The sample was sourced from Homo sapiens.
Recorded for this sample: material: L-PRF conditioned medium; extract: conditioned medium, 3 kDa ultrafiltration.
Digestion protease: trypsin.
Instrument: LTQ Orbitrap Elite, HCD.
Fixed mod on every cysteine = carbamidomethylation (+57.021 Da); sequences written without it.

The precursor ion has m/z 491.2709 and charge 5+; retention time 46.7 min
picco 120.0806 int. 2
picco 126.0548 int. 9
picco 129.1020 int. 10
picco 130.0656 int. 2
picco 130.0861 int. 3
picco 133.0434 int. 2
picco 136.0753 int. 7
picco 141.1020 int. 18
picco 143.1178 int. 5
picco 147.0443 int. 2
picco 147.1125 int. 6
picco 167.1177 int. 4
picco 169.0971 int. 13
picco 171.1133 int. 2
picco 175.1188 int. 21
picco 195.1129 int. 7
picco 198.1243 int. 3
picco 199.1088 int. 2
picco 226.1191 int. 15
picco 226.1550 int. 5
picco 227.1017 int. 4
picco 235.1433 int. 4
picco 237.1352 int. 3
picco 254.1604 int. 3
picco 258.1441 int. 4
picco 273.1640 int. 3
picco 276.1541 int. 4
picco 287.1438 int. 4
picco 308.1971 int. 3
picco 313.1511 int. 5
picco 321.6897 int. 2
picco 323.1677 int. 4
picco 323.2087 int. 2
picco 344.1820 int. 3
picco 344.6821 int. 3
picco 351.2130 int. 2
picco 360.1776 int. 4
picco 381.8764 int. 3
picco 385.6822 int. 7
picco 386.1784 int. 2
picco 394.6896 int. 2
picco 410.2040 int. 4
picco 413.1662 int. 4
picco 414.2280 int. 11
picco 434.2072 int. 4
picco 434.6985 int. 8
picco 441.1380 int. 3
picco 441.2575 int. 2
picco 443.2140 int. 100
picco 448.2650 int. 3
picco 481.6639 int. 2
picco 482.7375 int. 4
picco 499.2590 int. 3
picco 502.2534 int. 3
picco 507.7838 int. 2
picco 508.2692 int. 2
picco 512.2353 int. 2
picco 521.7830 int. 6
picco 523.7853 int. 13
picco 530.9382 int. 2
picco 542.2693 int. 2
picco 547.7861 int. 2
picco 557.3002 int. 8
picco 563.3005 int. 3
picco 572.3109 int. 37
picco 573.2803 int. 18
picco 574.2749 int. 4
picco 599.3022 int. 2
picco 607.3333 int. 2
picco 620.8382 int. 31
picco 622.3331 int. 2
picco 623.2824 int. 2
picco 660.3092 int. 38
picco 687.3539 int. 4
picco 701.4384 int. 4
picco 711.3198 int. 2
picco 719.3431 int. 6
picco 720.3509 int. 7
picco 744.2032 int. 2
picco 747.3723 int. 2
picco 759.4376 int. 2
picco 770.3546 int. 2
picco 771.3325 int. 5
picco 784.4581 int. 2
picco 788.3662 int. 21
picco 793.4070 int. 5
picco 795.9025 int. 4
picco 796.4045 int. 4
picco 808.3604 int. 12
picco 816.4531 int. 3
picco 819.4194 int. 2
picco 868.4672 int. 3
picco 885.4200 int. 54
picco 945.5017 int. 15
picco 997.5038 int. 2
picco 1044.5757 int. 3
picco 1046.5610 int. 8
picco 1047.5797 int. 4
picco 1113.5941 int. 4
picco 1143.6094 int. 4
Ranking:
* APPKPPLPEGEVPPPRPPPPEEK (almost certain)
Modifications: none
Elemental formula: C114H178N28O32
Monoisotopic mass: 2451.3162 Da
Share of listed intensity explained: 30%
Bonds covered: 12 of 22
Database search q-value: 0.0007
Species: Homo sapiens
Observed mass: 2451.318 Da
Peptide ends: one end was not made by the enzyme
Residues whose order the peaks leave open: A1-P2, P3-P6, P8-E11, P15-R16, P20-E21
Peak annotations: y1-H2O 129.1020 | y2-NH3++ 130.0656 | y1-NH3 130.0861 | a2 141.1020 | y1 147.1125 | b2 169.0971 | y2-H2O 258.1441 | y2 276.1541 | internal PPL 308.1971 | internal PPK 323.2087 | internal PPR 351.2130 | y10+++ 381.8764 | internal PEGE 413.1662 | y11+++ 414.2280 | internal PPPR 448.2650 | y4 502.2534 | internal PEGEV 512.2353 | y9++ 523.7853 | b11++ 557.3002 | y10-H2O++ 563.3005 | y10++ 572.3109 | y5 599.3022 | y11++ 620.8382 | y17+++ 622.3331 | b7 701.4384 | y7 793.4070 | y15-NH3++ 819.4194 | y9 1046.5610 | b11 1113.5941 | y10 1143.6094